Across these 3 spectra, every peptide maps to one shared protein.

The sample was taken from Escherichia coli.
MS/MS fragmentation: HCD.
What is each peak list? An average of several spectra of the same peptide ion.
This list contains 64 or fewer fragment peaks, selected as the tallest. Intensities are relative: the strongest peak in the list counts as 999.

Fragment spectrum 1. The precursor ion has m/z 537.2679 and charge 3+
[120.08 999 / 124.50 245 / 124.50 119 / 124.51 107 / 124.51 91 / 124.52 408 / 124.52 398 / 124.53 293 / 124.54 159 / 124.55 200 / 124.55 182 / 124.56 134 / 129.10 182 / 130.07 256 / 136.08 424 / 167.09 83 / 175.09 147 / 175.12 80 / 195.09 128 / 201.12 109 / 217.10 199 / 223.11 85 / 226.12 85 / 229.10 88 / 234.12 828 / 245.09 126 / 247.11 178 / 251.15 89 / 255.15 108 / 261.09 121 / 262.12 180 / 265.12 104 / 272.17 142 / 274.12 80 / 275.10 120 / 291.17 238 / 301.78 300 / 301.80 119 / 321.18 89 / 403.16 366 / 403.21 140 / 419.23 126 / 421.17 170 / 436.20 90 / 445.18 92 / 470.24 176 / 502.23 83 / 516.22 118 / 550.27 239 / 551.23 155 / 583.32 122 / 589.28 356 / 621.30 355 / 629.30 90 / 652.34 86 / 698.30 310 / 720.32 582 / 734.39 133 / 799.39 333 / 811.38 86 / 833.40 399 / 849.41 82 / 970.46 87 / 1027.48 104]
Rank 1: EYQVQLDIAMQSGK [high]
Assignments: imm(Y) = 136.08, b3-H2O = 403.16, y6 = 621.30, y5 = 550.27, y3 = 291.17, y1-H2O = 129.10, b3 = 421.17, y7 = 734.39, y4 = 419.23, b2-H2O = 275.10, a2 = 265.12, b4-H2O = 502.23, y8 = 849.41

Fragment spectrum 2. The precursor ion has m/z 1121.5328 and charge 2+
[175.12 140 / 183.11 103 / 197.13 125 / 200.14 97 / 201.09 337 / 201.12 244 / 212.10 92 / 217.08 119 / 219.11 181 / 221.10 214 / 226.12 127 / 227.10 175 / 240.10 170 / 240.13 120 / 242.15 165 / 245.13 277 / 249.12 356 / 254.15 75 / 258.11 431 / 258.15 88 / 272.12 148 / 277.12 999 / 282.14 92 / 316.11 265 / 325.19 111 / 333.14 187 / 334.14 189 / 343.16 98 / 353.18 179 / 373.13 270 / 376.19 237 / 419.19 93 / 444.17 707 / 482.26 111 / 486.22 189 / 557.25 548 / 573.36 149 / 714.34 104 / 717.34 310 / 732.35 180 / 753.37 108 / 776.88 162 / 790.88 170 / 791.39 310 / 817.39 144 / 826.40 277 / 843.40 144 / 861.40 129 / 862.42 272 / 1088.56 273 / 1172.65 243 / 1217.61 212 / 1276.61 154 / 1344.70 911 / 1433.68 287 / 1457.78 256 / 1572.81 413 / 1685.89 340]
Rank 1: FEVGEGIEKVETDFAAEVAAM [high]
Assignments: b2 = 277.12, a2 = 249.12, b13++ = 717.34, b14++ isotope = 791.39, b13 = 1433.68, b15++ = 826.40, b10 = 1088.56, b3 = 376.19, y2 = 221.10, b11 = 1217.61, internal DFA = 334.14, b7 = 732.35, b14++ = 790.88, internal VAA = 242.15, internal AAE = 272.12, b15-H2O++ = 817.39, b8 = 861.40, b7-H2O = 714.34, internal VGEG = 343.16, internal FAAE = 419.19

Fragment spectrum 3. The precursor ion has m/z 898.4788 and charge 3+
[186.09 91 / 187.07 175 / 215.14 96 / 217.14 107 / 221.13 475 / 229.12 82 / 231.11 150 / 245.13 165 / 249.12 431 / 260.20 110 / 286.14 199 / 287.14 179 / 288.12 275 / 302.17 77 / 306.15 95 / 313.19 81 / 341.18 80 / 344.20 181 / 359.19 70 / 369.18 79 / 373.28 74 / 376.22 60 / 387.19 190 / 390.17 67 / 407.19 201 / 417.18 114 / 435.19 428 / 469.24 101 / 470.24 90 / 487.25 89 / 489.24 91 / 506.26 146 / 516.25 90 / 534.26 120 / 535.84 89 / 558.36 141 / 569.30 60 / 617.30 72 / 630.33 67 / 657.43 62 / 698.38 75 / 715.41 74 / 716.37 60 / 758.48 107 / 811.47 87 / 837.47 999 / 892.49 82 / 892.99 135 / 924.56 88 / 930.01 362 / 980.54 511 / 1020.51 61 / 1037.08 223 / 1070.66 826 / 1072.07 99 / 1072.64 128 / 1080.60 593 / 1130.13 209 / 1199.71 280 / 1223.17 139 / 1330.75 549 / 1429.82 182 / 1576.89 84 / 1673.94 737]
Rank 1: FTGEVSLTGQPFVMEPSKTVGQLLK [high]
Assignments: y15++ = 837.47, y10 = 1070.66, y15 = 1673.94, y20++ = 1080.60, y12 = 1330.75, y18++ = 980.54, a2 = 221.13, b2 = 249.12, b4 = 435.19, y17++ = 930.01, y11 = 1199.71, internal TGE = 288.12, y19++ = 1037.08, y21++ = 1130.13, a4 = 407.19, internal GEV = 286.14, internal TGEV = 387.19, y13 = 1429.82, internal PFV = 344.20, internal TGQ = 287.14, internal GE = 187.07, internal PF = 245.13, b2-H2O = 231.11, a5 = 506.26, y5 = 558.36, y23++ = 1223.17, y16-NH3++ = 892.99, b5 = 534.26, b4-H2O = 417.18, y2 = 260.20, internal PF-CO = 217.14, y7 = 758.48, y20-NH3++ = 1072.07, internal LT = 215.14, b3 = 306.15, internal GQ = 186.09, b5-H2O = 516.25, y10++ = 535.84, y14 = 1576.89, internal EV = 229.12, internal PSK = 313.19, internal SLT = 302.17, y13++ = 715.41, y3 = 373.28, internal SLTG = 359.19, y6 = 657.43, b10 = 1020.51, b7-H2O = 716.37

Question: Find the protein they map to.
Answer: Elongation factor Ts (tsf, P0A6P1).

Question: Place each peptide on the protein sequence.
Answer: EYQVQLDIAMQSGK (194-207), FTGEVSLTGQPFVMEPSKTVGQLLK (223-247), FEVGEGIEKVETDFAAEVAAM (259-279).

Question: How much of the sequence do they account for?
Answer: covered=60; length=283 residues; coverage=21%